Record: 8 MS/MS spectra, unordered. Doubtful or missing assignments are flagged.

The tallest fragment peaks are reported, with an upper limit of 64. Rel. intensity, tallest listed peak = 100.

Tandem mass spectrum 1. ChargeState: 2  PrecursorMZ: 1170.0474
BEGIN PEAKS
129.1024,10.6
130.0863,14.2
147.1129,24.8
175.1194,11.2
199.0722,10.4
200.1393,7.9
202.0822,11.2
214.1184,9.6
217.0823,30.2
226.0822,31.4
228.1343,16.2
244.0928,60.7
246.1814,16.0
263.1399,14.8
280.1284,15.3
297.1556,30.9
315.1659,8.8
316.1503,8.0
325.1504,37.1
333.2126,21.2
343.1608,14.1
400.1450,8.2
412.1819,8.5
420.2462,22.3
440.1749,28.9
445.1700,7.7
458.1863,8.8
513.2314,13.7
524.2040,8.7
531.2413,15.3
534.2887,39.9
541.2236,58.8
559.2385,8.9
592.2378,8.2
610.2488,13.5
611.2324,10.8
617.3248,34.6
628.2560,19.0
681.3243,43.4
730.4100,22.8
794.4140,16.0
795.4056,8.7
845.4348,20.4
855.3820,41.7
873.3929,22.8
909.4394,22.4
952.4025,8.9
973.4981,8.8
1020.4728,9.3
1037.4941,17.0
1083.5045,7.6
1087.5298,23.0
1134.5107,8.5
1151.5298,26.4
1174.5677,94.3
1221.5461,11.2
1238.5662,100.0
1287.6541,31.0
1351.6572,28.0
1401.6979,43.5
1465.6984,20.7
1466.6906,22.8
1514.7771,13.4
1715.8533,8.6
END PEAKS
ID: ENVDTSNLNISNQDIM[+15.9949]NSSVK selected as M+1
Posterior probability: 0.99
Other candidates: none
Molecular formula: C93H156N28O40S
Theoretical neutral mass: 2337.0754 Da
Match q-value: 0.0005
Stretches of unproven order: E1-N2, S6-L8
Assigned peaks:
BEGIN PEAKS
129.1024,10.6 y1-18
130.0863,14.2 y1-17
147.1129,24.8 y1
175.1194,11.2 unassigned
199.0722,10.4 int. DT-18
200.1393,7.9 int. NL-28
202.0822,11.2 int. SN
214.1184,9.6 int. NV
217.0823,30.2 int. DT
226.0822,31.4 b2-18
228.1343,16.2 int. NL
244.0928,60.7 b2
246.1814,16.0 y2
263.1399,14.8 unassigned
280.1284,15.3 unassigned
297.1556,30.9 unassigned
315.1659,8.8 a3
316.1503,8.0 int. VDT
325.1504,37.1 b3-18
333.2126,21.2 y3
343.1608,14.1 b3
400.1450,8.2 unassigned
412.1819,8.5 unassigned
420.2462,22.3 y4
440.1749,28.9 b4-18
445.1700,7.7 int. SNQD
458.1863,8.8 b4
513.2314,13.7 unassigned
524.2040,8.7 unassigned
531.2413,15.3 a5
534.2887,39.9 y5
541.2236,58.8 b5-18
559.2385,8.9 b5
592.2378,8.2 unassigned
610.2488,13.5 unassigned
611.2324,10.8 unassigned
617.3248,34.6 y6-64
628.2560,19.0 b6-18
681.3243,43.4 y6
730.4100,22.8 y7-64
794.4140,16.0 y7
795.4056,8.7 unassigned
845.4348,20.4 y8-64
855.3820,41.7 b8-18
873.3929,22.8 b8
909.4394,22.4 y8
952.4025,8.9 unassigned
973.4981,8.8 y9-64
1020.4728,9.3 y9-17
1037.4941,17.0 y9
1083.5045,7.6 b10-17
1087.5298,23.0 unassigned
1134.5107,8.5 y10-17
1151.5298,26.4 y10
1174.5677,94.3 y11-64
1221.5461,11.2 y11-17
1238.5662,100.0 y11
1287.6541,31.0 y12-64
1351.6572,28.0 y12
1401.6979,43.5 y13-64
1465.6984,20.7 y13
1466.6906,22.8 y13 M+1
1514.7771,13.4 y14-64
1715.8533,8.6 y16-64
END PEAKS

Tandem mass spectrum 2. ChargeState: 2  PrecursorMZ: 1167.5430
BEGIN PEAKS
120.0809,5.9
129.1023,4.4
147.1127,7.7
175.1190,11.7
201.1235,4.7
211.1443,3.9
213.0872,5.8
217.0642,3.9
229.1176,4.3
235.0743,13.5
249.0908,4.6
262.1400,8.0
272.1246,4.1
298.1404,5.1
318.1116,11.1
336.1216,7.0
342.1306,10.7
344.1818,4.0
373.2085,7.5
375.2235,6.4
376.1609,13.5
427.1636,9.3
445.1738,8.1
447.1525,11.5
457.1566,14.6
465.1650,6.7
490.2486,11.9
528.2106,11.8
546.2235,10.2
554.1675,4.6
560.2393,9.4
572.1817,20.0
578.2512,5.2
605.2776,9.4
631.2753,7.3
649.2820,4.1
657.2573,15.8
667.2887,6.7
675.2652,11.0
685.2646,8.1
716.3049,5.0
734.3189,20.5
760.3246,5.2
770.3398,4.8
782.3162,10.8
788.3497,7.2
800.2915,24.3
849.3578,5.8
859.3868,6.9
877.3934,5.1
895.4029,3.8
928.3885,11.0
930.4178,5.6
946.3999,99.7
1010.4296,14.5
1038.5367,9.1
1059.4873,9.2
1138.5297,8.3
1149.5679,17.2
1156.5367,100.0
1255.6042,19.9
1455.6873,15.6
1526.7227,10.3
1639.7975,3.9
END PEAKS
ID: EVSM[+15.9949]TELAAEVPLPDEDDLDK selected as M+2
Posterior probability: 0.99
Other candidates: none
Molecular formula: C98H158N22O41S
Theoretical neutral mass: 2331.0676 Da
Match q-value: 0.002
Stretches of unproven order: E1-V2, S3-E6, A9-E10, P14-D15
Assigned peaks:
BEGIN PEAKS
120.0809,5.9 unassigned
129.1023,4.4 y1-18
147.1127,7.7 y1
175.1190,11.7 unassigned
201.1235,4.7 a2
211.1443,3.9 int. PL
213.0872,5.8 int. PD
217.0642,3.9 int. SM[+15.9949]-18
229.1176,4.3 b2
235.0743,13.5 int. SM[+15.9949]
249.0908,4.6 int. M[+15.9949]T
262.1400,8.0 y2
272.1246,4.1 int. AAE
298.1404,5.1 b3-18
318.1116,11.1 int. SM[+15.9949]T-18
336.1216,7.0 int. SM[+15.9949]T
342.1306,10.7 int. PDE
344.1818,4.0 int. TEL
373.2085,7.5 unassigned
375.2235,6.4 y3
376.1609,13.5 unassigned
427.1636,9.3 unassigned
445.1738,8.1 b4-18
447.1525,11.5 unassigned
457.1566,14.6 int. PDED
465.1650,6.7 int. SM[+15.9949]TE
490.2486,11.9 y4
528.2106,11.8 unassigned
546.2235,10.2 b5-18
554.1675,4.6 unassigned
560.2393,9.4 unassigned
572.1817,20.0 int. PDEDD
578.2512,5.2 unassigned
605.2776,9.4 y5
631.2753,7.3 unassigned
649.2820,4.1 unassigned
657.2573,15.8 unassigned
667.2887,6.7 int. PLPDED
675.2652,11.0 b6-18
685.2646,8.1 int. PDEDDL
716.3049,5.0 y6-18
734.3189,20.5 y6
760.3246,5.2 unassigned
770.3398,4.8 unassigned
782.3162,10.8 unassigned
788.3497,7.2 b7-18
800.2915,24.3 unassigned
849.3578,5.8 unassigned
859.3868,6.9 b8-18
877.3934,5.1 b8
895.4029,3.8 unassigned
928.3885,11.0 y8-18
930.4178,5.6 b9-18
946.3999,99.7 y8
1010.4296,14.5 unassigned
1038.5367,9.1 unassigned
1059.4873,9.2 y9
1138.5297,8.3 y10-18
1149.5679,17.2 unassigned
1156.5367,100.0 y10
1255.6042,19.9 y11
1455.6873,15.6 y13
1526.7227,10.3 y14
1639.7975,3.9 y15
END PEAKS

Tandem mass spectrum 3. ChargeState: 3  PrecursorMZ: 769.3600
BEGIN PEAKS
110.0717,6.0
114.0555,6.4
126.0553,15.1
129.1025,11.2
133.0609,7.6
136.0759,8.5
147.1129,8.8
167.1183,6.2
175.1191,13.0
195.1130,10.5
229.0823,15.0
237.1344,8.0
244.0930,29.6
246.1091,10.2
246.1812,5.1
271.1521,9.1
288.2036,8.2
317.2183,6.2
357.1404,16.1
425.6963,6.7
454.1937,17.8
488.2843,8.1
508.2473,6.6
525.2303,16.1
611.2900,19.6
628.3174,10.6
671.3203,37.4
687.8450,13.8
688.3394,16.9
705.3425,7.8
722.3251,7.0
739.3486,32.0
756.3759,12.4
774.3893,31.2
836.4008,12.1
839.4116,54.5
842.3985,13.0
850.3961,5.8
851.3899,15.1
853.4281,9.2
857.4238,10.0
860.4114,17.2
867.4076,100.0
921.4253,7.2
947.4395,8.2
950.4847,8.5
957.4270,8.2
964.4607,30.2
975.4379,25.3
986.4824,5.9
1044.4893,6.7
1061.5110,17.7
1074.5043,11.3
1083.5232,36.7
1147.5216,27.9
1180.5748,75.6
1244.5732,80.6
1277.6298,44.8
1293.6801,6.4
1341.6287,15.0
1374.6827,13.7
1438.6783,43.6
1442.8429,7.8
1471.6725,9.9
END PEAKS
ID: GGRPNEQQPPPPEM[+15.9949]PSWTQR selected as M+1
Posterior probability: 0.90
Other candidates: none
Molecular formula: C98H149N31O32S
Theoretical neutral mass: 2304.0706 Da
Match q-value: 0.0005
Stretches of unproven order: G1-R3, P4-E6, P15-Q19
Assigned peaks:
BEGIN PEAKS
110.0717,6.0 unassigned
114.0555,6.4 unassigned
126.0553,15.1 unassigned
129.1025,11.2 unassigned
133.0609,7.6 unassigned
136.0759,8.5 unassigned
147.1129,8.8 unassigned
167.1183,6.2 int. PP-28
175.1191,13.0 y1
195.1130,10.5 int. PP
229.0823,15.0 unassigned
237.1344,8.0 unassigned
244.0930,29.6 int. NE
246.1091,10.2 unassigned
246.1812,5.1 unassigned
271.1521,9.1 b3
288.2036,8.2 unassigned
317.2183,6.2 unassigned
357.1404,16.1 unassigned
425.6963,6.7 b8-17^2
454.1937,17.8 unassigned
488.2843,8.1 unassigned
508.2473,6.6 unassigned
525.2303,16.1 unassigned
611.2900,19.6 b6
628.3174,10.6 b12^2
671.3203,37.4 y11^2
687.8450,13.8 unassigned
688.3394,16.9 unassigned
705.3425,7.8 unassigned
722.3251,7.0 b7-17
739.3486,32.0 b7
756.3759,12.4 y6-18
774.3893,31.2 y6
836.4008,12.1 unassigned
839.4116,54.5 a8
842.3985,13.0 unassigned
850.3961,5.8 unassigned
851.3899,15.1 unassigned
853.4281,9.2 unassigned
857.4238,10.0 y7-64
860.4114,17.2 unassigned
867.4076,100.0 b8
921.4253,7.2 y7
947.4395,8.2 b9-17
950.4847,8.5 unassigned
957.4270,8.2 unassigned
964.4607,30.2 b9
975.4379,25.3 unassigned
986.4824,5.9 unassigned
1044.4893,6.7 b10-17
1061.5110,17.7 b10
1074.5043,11.3 unassigned
1083.5232,36.7 y9-64
1147.5216,27.9 y9
1180.5748,75.6 y10-64
1244.5732,80.6 y10
1277.6298,44.8 y11-64
1293.6801,6.4 unassigned
1341.6287,15.0 y11
1374.6827,13.7 y12-64
1438.6783,43.6 y12
1442.8429,7.8 unassigned
1471.6725,9.9 unassigned
END PEAKS

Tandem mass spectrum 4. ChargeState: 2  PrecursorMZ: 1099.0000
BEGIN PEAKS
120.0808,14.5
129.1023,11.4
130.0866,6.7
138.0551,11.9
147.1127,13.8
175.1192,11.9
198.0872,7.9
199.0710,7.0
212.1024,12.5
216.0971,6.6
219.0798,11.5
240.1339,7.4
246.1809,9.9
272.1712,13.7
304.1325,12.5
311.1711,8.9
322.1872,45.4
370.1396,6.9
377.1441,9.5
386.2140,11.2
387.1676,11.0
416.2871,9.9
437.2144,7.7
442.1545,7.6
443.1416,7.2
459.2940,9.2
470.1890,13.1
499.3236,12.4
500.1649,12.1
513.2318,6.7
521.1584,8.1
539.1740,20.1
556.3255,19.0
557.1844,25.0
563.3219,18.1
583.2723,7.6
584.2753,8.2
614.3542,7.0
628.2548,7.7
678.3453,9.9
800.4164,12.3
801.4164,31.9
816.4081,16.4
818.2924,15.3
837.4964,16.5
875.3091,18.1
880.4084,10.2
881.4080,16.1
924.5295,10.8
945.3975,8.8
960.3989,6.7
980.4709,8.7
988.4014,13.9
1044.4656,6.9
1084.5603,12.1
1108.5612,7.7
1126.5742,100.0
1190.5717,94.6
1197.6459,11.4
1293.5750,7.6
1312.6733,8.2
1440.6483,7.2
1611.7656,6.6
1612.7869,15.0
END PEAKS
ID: QSEN[+0.9840]GGFDGIPNVSDDM[+15.9949]GIVK selected as M+1
Posterior probability: 0.90
Other candidates: none
Molecular formula: C91H142N24O37S
Theoretical neutral mass: 2194.9688 Da
Stretches of unproven order: Q1-S2, E3-I10, P11-V13, S14-D15, G18-I19
Assigned peaks:
BEGIN PEAKS
120.0808,14.5 imm F
129.1023,11.4 y1-18
130.0866,6.7 y1-17
138.0551,11.9 unassigned
147.1127,13.8 y1
175.1192,11.9 unassigned
198.0872,7.9 b2-18
199.0710,7.0 b2-17
212.1024,12.5 unassigned
216.0971,6.6 b2
219.0798,11.5 unassigned
240.1339,7.4 unassigned
246.1809,9.9 y2
272.1712,13.7 unassigned
304.1325,12.5 unassigned
311.1711,8.9 int. PNV
322.1872,45.4 unassigned
370.1396,6.9 unassigned
377.1441,9.5 int. N[+0.9840]GGF
386.2140,11.2 unassigned
387.1676,11.0 unassigned
416.2871,9.9 y4
437.2144,7.7 unassigned
442.1545,7.6 b4-18
443.1416,7.2 b4-17
459.2940,9.2 unassigned
470.1890,13.1 unassigned
499.3236,12.4 y5-64
500.1649,12.1 b5-17
513.2318,6.7 int. PNVSD
521.1584,8.1 unassigned
539.1740,20.1 unassigned
556.3255,19.0 unassigned
557.1844,25.0 b6-17
563.3219,18.1 y5
583.2723,7.6 unassigned
584.2753,8.2 unassigned
614.3542,7.0 y6-64
628.2548,7.7 int. PNVSDD
678.3453,9.9 y6
800.4164,12.3 unassigned
801.4164,31.9 unassigned
816.4081,16.4 y8-64
818.2924,15.3 b8-18
837.4964,16.5 unassigned
875.3091,18.1 b9-18
880.4084,10.2 y8
881.4080,16.1 y8 M+1
924.5295,10.8 unassigned
945.3975,8.8 unassigned
960.3989,6.7 unassigned
980.4709,8.7 unassigned
988.4014,13.9 b10-18
1044.4656,6.9 unassigned
1084.5603,12.1 unassigned
1108.5612,7.7 unassigned
1126.5742,100.0 y11-64
1190.5717,94.6 y11
1197.6459,11.4 unassigned
1293.5750,7.6 unassigned
1312.6733,8.2 unassigned
1440.6483,7.2 unassigned
1611.7656,6.6 unassigned
1612.7869,15.0 unassigned
END PEAKS

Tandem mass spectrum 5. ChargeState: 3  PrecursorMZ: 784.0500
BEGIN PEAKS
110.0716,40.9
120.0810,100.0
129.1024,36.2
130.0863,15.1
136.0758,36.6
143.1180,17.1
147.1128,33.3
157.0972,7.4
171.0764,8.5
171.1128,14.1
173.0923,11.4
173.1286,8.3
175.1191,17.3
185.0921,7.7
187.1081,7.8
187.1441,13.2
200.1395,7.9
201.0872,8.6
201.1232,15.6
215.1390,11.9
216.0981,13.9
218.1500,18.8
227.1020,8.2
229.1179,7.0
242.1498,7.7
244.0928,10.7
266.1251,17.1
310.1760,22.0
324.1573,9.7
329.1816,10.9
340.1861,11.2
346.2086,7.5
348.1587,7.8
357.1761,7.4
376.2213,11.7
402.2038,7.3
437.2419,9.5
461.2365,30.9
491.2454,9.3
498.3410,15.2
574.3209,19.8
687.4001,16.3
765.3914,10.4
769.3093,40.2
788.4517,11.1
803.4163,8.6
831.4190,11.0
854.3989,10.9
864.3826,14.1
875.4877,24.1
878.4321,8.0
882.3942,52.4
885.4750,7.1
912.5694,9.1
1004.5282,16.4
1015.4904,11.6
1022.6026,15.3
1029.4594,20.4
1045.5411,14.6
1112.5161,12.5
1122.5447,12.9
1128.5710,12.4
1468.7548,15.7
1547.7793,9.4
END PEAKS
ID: HQSVSDDLFTSQESTLIDQAK selected as M+1
Posterior probability: 0.90
Other candidates: none
Molecular formula: C99H157N27O39
Theoretical neutral mass: 2348.1132 Da
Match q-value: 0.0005
Taxon: Spodoptera frugiperda
Stretches of unproven order: H1-Q2, S3-D7, T10-Q12
Assigned peaks:
BEGIN PEAKS
110.0716,40.9 imm H
120.0810,100.0 imm F
129.1024,36.2 y1-18
130.0863,15.1 y1-17
136.0758,36.6 unassigned
143.1180,17.1 unassigned
147.1128,33.3 y1
157.0972,7.4 unassigned
171.0764,8.5 unassigned
171.1128,14.1 unassigned
173.0923,11.4 unassigned
173.1286,8.3 unassigned
175.1191,17.3 unassigned
185.0921,7.7 unassigned
187.1081,7.8 int. SV
187.1441,13.2 int. TL-28
200.1395,7.9 y2-18
201.0872,8.6 unassigned
201.1232,15.6 y2-17
215.1390,11.9 int. TL
216.0981,13.9 int. QS
218.1500,18.8 y2
227.1020,8.2 unassigned
229.1179,7.0 int. DL
242.1498,7.7 unassigned
244.0928,10.7 int. DQ
266.1251,17.1 b2
310.1760,22.0 unassigned
324.1573,9.7 unassigned
329.1816,10.9 y3-17
340.1861,11.2 unassigned
346.2086,7.5 y3
348.1587,7.8 unassigned
357.1761,7.4 int. IDQ
376.2213,11.7 unassigned
402.2038,7.3 unassigned
437.2419,9.5 unassigned
461.2365,30.9 y4
491.2454,9.3 unassigned
498.3410,15.2 unassigned
574.3209,19.8 y5
687.4001,16.3 y6
765.3914,10.4 unassigned
769.3093,40.2 b7
788.4517,11.1 y7
803.4163,8.6 unassigned
831.4190,11.0 unassigned
854.3989,10.9 a8
864.3826,14.1 b8-18
875.4877,24.1 y8
878.4321,8.0 unassigned
882.3942,52.4 b8
885.4750,7.1 unassigned
912.5694,9.1 unassigned
1004.5282,16.4 y9
1015.4904,11.6 unassigned
1022.6026,15.3 unassigned
1029.4594,20.4 b9
1045.5411,14.6 unassigned
1112.5161,12.5 unassigned
1122.5447,12.9 unassigned
1128.5710,12.4 unassigned
1468.7548,15.7 unassigned
1547.7793,9.4 unassigned
END PEAKS

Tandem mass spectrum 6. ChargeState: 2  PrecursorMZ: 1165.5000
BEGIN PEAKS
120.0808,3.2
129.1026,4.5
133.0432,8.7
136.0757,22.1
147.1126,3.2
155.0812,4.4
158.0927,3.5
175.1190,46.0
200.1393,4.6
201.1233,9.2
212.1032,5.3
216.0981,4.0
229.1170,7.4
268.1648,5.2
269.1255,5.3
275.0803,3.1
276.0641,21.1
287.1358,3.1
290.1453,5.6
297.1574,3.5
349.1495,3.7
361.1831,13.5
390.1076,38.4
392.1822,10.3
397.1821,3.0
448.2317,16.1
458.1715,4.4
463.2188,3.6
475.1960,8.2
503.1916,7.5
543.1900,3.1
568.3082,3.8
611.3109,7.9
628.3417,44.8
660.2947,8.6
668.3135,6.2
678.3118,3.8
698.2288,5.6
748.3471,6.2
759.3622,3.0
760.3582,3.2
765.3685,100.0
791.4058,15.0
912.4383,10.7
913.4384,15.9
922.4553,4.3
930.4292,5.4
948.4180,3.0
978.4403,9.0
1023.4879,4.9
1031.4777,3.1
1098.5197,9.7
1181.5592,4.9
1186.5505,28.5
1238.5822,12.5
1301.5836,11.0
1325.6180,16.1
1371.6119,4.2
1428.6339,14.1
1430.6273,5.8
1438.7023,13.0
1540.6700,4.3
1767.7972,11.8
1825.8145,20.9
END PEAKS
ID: C[+57.0215]DNIGPNQGADSWFPGYSWR selected as M+3
Posterior probability: 0.60
Other candidates: C[+57.0215]DNIGPN[+0.9840]QGADSWFPGYSWR selected as M+2 [0.30]; C[+57.0215]DNIGPNQ[+0.9840]GADSWFPGYSWR selected as M+2 [0.10]
Either deamidation, or the instrument picked a heavier isotope.
Taxon: Spodoptera frugiperda
Assigned peaks (first sequence):
BEGIN PEAKS
120.0808,3.2 imm F
129.1026,4.5 unassigned
133.0432,8.7 a1
136.0757,22.1 imm Y
147.1126,3.2 unassigned
155.0812,4.4 int. GP
158.0927,3.5 y1-17
175.1190,46.0 y1
200.1393,4.6 unassigned
201.1233,9.2 unassigned
212.1032,5.3 int. PN
216.0981,4.0 unassigned
229.1170,7.4 unassigned
268.1648,5.2 int. IGP
269.1255,5.3 int. GPN
275.0803,3.1 unassigned
276.0641,21.1 b2
287.1358,3.1 unassigned
290.1453,5.6 unassigned
297.1574,3.5 unassigned
349.1495,3.7 unassigned
361.1831,13.5 unassigned
390.1076,38.4 b3
392.1822,10.3 unassigned
397.1821,3.0 int. GPNQ
448.2317,16.1 y3
458.1715,4.4 unassigned
463.2188,3.6 unassigned
475.1960,8.2 a4
503.1916,7.5 b4
543.1900,3.1 b5-17
568.3082,3.8 unassigned
611.3109,7.9 unassigned
628.3417,44.8 unassigned
660.2947,8.6 unassigned
668.3135,6.2 y5
678.3118,3.8 unassigned
698.2288,5.6 unassigned
748.3471,6.2 y6-17
759.3622,3.0 unassigned
760.3582,3.2 unassigned
765.3685,100.0 y6
791.4058,15.0 unassigned
912.4383,10.7 y7
913.4384,15.9 y7 M+1
922.4553,4.3 unassigned
930.4292,5.4 unassigned
948.4180,3.0 unassigned
978.4403,9.0 unassigned
1023.4879,4.9 unassigned
1031.4777,3.1 unassigned
1098.5197,9.7 y8
1181.5592,4.9 unassigned
1186.5505,28.5 unassigned
1238.5822,12.5 unassigned
1301.5836,11.0 unassigned
1325.6180,16.1 unassigned
1371.6119,4.2 y11
1428.6339,14.1 y12
1430.6273,5.8 unassigned
1438.7023,13.0 unassigned
1540.6700,4.3 unassigned
1767.7972,11.8 y15
1825.8145,20.9 unassigned
END PEAKS

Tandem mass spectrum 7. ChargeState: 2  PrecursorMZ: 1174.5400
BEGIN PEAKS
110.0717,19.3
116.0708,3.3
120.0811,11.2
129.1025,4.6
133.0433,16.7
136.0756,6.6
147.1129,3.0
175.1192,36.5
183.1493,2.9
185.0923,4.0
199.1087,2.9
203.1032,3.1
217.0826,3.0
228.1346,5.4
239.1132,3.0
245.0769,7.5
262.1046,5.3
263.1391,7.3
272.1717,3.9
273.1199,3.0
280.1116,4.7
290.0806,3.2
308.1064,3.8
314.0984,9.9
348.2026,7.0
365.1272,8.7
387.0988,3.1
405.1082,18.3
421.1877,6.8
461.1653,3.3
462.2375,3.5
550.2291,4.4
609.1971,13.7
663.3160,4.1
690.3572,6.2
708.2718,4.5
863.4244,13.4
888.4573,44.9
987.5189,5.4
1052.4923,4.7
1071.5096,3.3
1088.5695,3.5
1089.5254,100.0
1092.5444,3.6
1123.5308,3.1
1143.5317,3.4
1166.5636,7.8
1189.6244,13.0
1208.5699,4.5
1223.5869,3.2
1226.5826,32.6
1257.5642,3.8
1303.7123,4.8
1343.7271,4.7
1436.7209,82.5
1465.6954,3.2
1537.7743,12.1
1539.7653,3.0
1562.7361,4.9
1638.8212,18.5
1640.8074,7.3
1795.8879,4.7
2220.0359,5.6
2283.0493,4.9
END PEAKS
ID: DEC[+57.0215]FGVTTPLHPESLLEMDR selected as M+2
Posterior probability: 0.99
Other candidates: none
Molecular formula: C100H156N26O35S2
Theoretical neutral mass: 2345.0668 Da
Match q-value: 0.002
Taxon: Spodoptera frugiperda
Stretches of unproven order: D1-E2, F4-G5, P9-L10, P12-E13, S14-L15, M18-D19
Assigned peaks:
BEGIN PEAKS
110.0717,19.3 imm H
116.0708,3.3 unassigned
120.0811,11.2 imm F
129.1025,4.6 unassigned
133.0433,16.7 imm C(cam)
136.0756,6.6 unassigned
147.1129,3.0 unassigned
175.1192,36.5 y1
183.1493,2.9 unassigned
185.0923,4.0 int. TT-18
199.1087,2.9 int. TP
203.1032,3.1 int. TT
217.0826,3.0 a2
228.1346,5.4 unassigned
239.1132,3.0 unassigned
245.0769,7.5 b2
262.1046,5.3 unassigned
263.1391,7.3 unassigned
272.1717,3.9 unassigned
273.1199,3.0 y2-17
280.1116,4.7 int. C[+57.0215]F-28
290.0806,3.2 int. EC[+57.0215]
308.1064,3.8 int. C[+57.0215]F
314.0984,9.9 unassigned
348.2026,7.0 int. PLH
365.1272,8.7 int. C[+57.0215]FG
387.0988,3.1 b3-18
405.1082,18.3 b3
421.1877,6.8 y3
461.1653,3.3 unassigned
462.2375,3.5 unassigned
550.2291,4.4 y4
609.1971,13.7 b5
663.3160,4.1 y5
690.3572,6.2 unassigned
708.2718,4.5 b6
863.4244,13.4 y7
888.4573,44.9 unassigned
987.5189,5.4 unassigned
1052.4923,4.7 unassigned
1071.5096,3.3 y9-18
1088.5695,3.5 unassigned
1089.5254,100.0 y9
1092.5444,3.6 unassigned
1123.5308,3.1 unassigned
1143.5317,3.4 unassigned
1166.5636,7.8 unassigned
1189.6244,13.0 unassigned
1208.5699,4.5 y10-18
1223.5869,3.2 unassigned
1226.5826,32.6 y10
1257.5642,3.8 b11
1303.7123,4.8 unassigned
1343.7271,4.7 unassigned
1436.7209,82.5 y12
1465.6954,3.2 unassigned
1537.7743,12.1 y13
1539.7653,3.0 unassigned
1562.7361,4.9 unassigned
1638.8212,18.5 y14
1640.8074,7.3 unassigned
1795.8879,4.7 unassigned
2220.0359,5.6 unassigned
2283.0493,4.9 unassigned
END PEAKS

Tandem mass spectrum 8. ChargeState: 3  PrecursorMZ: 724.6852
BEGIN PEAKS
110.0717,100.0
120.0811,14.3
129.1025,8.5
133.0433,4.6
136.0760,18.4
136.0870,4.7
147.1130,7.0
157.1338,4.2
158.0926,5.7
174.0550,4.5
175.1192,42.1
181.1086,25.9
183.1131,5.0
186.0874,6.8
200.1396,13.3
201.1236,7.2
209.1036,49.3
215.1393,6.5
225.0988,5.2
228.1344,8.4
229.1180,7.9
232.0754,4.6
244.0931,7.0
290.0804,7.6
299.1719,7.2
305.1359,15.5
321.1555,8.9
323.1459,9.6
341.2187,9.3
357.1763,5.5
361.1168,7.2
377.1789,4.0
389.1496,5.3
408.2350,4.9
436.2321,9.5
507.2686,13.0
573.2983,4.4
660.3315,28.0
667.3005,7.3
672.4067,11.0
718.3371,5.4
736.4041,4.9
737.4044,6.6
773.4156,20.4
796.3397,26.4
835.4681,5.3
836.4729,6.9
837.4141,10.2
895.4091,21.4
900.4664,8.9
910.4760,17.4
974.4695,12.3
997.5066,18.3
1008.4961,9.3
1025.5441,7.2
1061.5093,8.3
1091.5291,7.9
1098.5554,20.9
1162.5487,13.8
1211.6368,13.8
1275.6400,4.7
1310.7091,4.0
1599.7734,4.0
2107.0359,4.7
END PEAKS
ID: HANIAC[+57.0215]EVLTSHLSM[+15.9949]LSDR selected as M+2
Posterior probability: 0.99
Other candidates: none
Molecular formula: C89H148N28O31S2
Theoretical neutral mass: 2169.0307 Da
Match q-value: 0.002
Stretches of unproven order: H1-A2, L13-L16, S17-D18
Assigned peaks:
BEGIN PEAKS
110.0717,100.0 imm H
120.0811,14.3 unassigned
129.1025,8.5 unassigned
133.0433,4.6 imm C(cam)
136.0760,18.4 unassigned
136.0870,4.7 unassigned
147.1130,7.0 unassigned
157.1338,4.2 unassigned
158.0926,5.7 y1-17
174.0550,4.5 unassigned
175.1192,42.1 y1
181.1086,25.9 a2
183.1131,5.0 int. LS-18
186.0874,6.8 int. AN
200.1396,13.3 int. NI-28
201.1236,7.2 int. LS
209.1036,49.3 b2
215.1393,6.5 int. LT
225.0988,5.2 int. SH
228.1344,8.4 int. NI
229.1180,7.9 int. EV
232.0754,4.6 int. AC[+57.0215]
244.0931,7.0 unassigned
290.0804,7.6 int. C[+57.0215]E
299.1719,7.2 int. ANI
305.1359,15.5 b3-18
321.1555,8.9 unassigned
323.1459,9.6 b3
341.2187,9.3 unassigned
357.1763,5.5 unassigned
361.1168,7.2 int. AC[+57.0215]E
377.1789,4.0 y3
389.1496,5.3 int. C[+57.0215]EV
408.2350,4.9 a4
436.2321,9.5 b4
507.2686,13.0 b5
573.2983,4.4 y5-64
660.3315,28.0 y6-64
667.3005,7.3 b6
672.4067,11.0 unassigned
718.3371,5.4 parent-17^3
736.4041,4.9 unassigned
737.4044,6.6 unassigned
773.4156,20.4 y7-64
796.3397,26.4 b7
835.4681,5.3 unassigned
836.4729,6.9 unassigned
837.4141,10.2 y7
895.4091,21.4 b8
900.4664,8.9 unassigned
910.4760,17.4 y8-64
974.4695,12.3 y8
997.5066,18.3 y9-64
1008.4961,9.3 b9
1025.5441,7.2 unassigned
1061.5093,8.3 y9
1091.5291,7.9 b10-18
1098.5554,20.9 y10-64
1162.5487,13.8 y10
1211.6368,13.8 y11-64
1275.6400,4.7 y11
1310.7091,4.0 y12-64
1599.7734,4.0 y14-64
2107.0359,4.7 unassigned
END PEAKS

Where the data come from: The study's record names Spodoptera frugiperda and Trichoplusia ni. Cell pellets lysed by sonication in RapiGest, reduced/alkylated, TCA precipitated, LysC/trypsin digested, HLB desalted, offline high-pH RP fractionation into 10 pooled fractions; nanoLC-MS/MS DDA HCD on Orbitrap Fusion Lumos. Cleaved with trypsin. These are deconvoluted peaks, so an ion of higher charge, the precursor included, can appear at its 1+ m/z.